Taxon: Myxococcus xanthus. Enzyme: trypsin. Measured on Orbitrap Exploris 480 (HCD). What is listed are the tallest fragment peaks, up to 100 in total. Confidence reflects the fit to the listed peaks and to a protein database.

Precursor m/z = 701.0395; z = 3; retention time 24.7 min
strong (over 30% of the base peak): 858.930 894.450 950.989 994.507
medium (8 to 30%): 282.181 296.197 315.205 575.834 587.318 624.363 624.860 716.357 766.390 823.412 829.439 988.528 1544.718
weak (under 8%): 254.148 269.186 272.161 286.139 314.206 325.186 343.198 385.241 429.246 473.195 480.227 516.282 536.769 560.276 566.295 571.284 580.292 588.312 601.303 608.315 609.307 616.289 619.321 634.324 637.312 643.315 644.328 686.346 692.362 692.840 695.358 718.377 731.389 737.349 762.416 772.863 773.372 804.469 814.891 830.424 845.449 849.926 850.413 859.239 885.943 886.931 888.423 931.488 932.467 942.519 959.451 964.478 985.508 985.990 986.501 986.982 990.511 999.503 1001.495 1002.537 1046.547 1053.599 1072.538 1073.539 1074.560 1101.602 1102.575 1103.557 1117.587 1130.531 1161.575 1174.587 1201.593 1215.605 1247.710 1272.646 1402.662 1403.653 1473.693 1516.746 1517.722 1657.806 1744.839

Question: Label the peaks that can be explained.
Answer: 254.148 is internal SIA-H2O, 272.161 is internal SIA, 296.197 is b3-H2O, 314.206 is b3, 315.205 is y3, 343.198 is internal SIAA, 385.241 is b4, 429.246 is y4, 516.282 is y5, 571.284 is b10-H2O^2+, 580.292 is b10^2+, 587.318 is y6, 608.315 is y11^2+, 695.358 is p-NH3^3+, 716.357 is y7, 766.390 is y13^2+, 814.891 is y14-NH3^2+, 823.412 is y14^2+, 829.439 is y8, 849.926 is y15-H2O^2+, 850.413 is y15-NH3^2+, 858.930 is y15^2+, 885.943 is y16-NH3^2+, 894.450 is y16^2+, 942.519 is y9, 950.989 is y17^2+, 985.508 is y18-H2O^2+, 985.990 is y18-NH3^2+, 994.507 is y18^2+, 1102.575 is y10, 1272.646 is b11

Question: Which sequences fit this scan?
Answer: LSIAANC[+57.0215]RIC[+57.0215]LIEASNAPK, probability 0.90

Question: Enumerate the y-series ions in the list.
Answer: y3, y4, y5, y6, y7, y8, y9, y10, y11, y13, y14, y15, y16, y17 and y18.

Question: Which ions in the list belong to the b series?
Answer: b3, b4, b10 and b11.

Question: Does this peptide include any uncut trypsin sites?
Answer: The sequence shows 1: after R8.